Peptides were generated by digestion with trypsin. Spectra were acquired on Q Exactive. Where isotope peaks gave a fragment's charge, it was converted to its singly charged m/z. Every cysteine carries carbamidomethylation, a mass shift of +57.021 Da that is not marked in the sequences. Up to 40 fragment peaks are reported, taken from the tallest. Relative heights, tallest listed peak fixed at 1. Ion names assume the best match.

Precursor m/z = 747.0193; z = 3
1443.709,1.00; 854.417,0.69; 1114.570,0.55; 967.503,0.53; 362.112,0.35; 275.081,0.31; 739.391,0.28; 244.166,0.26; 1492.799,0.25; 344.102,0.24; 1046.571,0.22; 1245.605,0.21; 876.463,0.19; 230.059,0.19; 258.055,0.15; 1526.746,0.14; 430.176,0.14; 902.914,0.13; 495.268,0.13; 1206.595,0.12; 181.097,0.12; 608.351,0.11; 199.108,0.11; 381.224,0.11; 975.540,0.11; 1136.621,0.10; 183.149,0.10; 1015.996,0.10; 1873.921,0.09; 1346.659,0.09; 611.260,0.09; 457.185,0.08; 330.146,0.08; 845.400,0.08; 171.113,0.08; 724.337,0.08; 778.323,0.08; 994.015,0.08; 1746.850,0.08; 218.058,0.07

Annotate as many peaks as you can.
- y2, 244.166
- y3, 381.224
- y4, 495.268
- y5, 608.351
- y6, 739.391
- y7, 854.417
- y8, 967.503
- y9, 1114.570
- y10, 1245.605
- y11, 1346.659
- y12, 1443.709
- b2, 275.081
- b3, 362.112
- y13-H2O, 1526.746
- b2-NH3, 258.055
- b3-H2O, 344.102
- b4-H2O, 457.185
- b7-H2O, 778.323
- int TP-CO, 171.113
- int TP-H2O, 181.097
- int TP, 199.108
- int PTM, 330.146

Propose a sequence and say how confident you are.
CNSLYGTPTMFIDMLNHPK (confident, 99%)

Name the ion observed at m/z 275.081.
The peak at m/z 275.081 is assigned to b2, which represents the first 2 residues (CN), charge 1+.

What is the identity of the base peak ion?
The peak at m/z 1443.709 belongs to y12, i.e. the last 12 residues (PTMFIDMLNHPK), charge 1+.